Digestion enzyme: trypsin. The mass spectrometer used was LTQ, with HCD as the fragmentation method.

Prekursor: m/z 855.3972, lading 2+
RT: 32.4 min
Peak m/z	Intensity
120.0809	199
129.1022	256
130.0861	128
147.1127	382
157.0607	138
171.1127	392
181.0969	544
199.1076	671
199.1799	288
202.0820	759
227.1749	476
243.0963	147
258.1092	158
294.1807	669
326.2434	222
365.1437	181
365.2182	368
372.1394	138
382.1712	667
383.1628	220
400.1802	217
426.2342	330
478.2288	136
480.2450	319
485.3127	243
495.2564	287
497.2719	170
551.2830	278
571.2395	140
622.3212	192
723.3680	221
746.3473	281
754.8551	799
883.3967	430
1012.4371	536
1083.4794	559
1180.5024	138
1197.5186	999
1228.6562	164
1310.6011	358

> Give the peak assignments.
F immonium 120.0809, y1-H2O 129.1022, y1-NH3 130.0861, y1 147.1127, int(PT-CO) 171.1127, int(PT-H2O) 181.0969, int(PT) 199.1076, b2 202.0820, int(AAD) 258.1092, y2 294.1807, y3 365.2182, b4-H2O 382.1712, b4 400.1802, int(NPTL) 426.2342, y4 480.2450, b5-H2O 495.2564, int(PTLNA) 497.2719, y5 551.2830, y6 622.3212, y7 723.3680, y14-NH3(2+) 746.3473, y14(2+) 754.8551, y8 883.3967, y9 1012.4371, y10 1083.4794, y11-NH3 1180.5024, y11 1197.5186, y12 1310.6011

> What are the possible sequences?
SNPTLNAEC[Carbamidomethyl]TAADAFK
Probability: 99%

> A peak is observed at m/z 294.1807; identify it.
m/z 294.1807: y2, the last 2 residues (FK), charge 1+.

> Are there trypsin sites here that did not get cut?
None were missed.

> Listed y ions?
y1, y2, y3, y4, y5, y6, y7, y8, y9, y10, y11, y12 and y14.